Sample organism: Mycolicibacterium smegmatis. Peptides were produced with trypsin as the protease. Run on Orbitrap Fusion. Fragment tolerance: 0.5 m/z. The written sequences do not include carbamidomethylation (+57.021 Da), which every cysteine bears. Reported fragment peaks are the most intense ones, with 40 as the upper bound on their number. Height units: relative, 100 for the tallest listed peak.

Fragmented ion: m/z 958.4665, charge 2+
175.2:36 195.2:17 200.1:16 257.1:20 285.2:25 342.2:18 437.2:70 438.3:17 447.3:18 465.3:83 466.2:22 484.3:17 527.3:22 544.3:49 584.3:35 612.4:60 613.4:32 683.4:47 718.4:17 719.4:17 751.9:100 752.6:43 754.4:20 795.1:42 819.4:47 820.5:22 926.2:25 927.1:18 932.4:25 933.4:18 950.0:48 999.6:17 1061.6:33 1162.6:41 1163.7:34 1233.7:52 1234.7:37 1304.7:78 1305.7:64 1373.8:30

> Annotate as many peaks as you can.
175.2 y1; 200.1 b3; 285.2 y2-H2O; 437.2 a6; 447.3 y4 or b6-H2O; 465.3 b6; 466.2 b6 iso1; 527.3 y5-NH3; 544.3 y5; 612.4 b7; 613.4 b7 iso1; 683.4 b8; 718.4 y7; 754.4 b9; 795.1 y15++; 819.4 y8; 820.5 y8 iso1; 932.4 y9; 933.4 y9 iso1; 1061.6 y10; 1162.6 y11; 1163.7 y11 iso1; 1233.7 y12; 1234.7 y12 iso1; 1304.7 y13; 1305.7 y13 iso1

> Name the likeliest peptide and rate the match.
GAAAGHFAATEITSSPGSQR
Confidence in the match: high, 99%

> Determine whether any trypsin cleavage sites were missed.
Zero missed sites.